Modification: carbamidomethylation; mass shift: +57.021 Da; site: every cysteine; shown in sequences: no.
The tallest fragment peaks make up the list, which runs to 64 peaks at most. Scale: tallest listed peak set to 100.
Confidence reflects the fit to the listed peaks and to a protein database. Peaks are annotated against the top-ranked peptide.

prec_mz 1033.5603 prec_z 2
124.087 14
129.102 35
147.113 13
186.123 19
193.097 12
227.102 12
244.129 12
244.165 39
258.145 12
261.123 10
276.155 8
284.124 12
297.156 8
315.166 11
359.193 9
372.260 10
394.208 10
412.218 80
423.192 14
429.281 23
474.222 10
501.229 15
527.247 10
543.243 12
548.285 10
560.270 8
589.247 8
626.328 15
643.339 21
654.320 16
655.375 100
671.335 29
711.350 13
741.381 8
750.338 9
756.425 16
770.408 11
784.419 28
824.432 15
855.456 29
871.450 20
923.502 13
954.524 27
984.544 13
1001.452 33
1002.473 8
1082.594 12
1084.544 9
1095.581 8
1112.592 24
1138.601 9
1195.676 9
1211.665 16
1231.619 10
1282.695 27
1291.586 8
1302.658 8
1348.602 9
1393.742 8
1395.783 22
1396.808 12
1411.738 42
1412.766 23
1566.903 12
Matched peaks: {"147.113": "y1", "244.165": "y2", "372.260": "y3", "429.281": "y4", "655.375": "y6", "770.408": "y7", "871.450": "y8", "1112.592": "y10", "1211.665": "y11", "1282.695": "y12", "1395.783": "y13", "244.129": "b2", "315.166": "b3", "501.229": "b5", "671.335": "b7", "784.419": "b8", "855.456": "b9", "954.524": "b10", "1195.676": "b12", "1411.738": "b14", "129.102": "y1-H2O", "548.285": "y10-NH3++", "227.102": "b2-NH3", "297.156": "b3-H2O", "1393.742": "b14-H2O", "643.339": "a7", "756.425": "a8", "186.123": "int GK", "284.124": "int PEG", "412.218": "int PEGK"}
Rank 1: KDAGEGLLAVQITDPEGKPK
Chance of being right: 0.99
Chemical formula: C90H152N24O31
Mass error: +0.2 ppm
Bonds covered: 14 of 19
Species: Homo sapiens
Order taken from the database: K1-D2, G4-E5, G6-L7, Q11-I12, P15-E16

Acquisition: The sample was prepared from Homo sapiens. The sample: clinical group: histologically normal; time: adult; material: platelets; extract: SDS-PAGE gel protein fractionation; method: gel fractionation, LTQ Orbitrap Elite; fraction: 16. Fragmentation technique: HCD.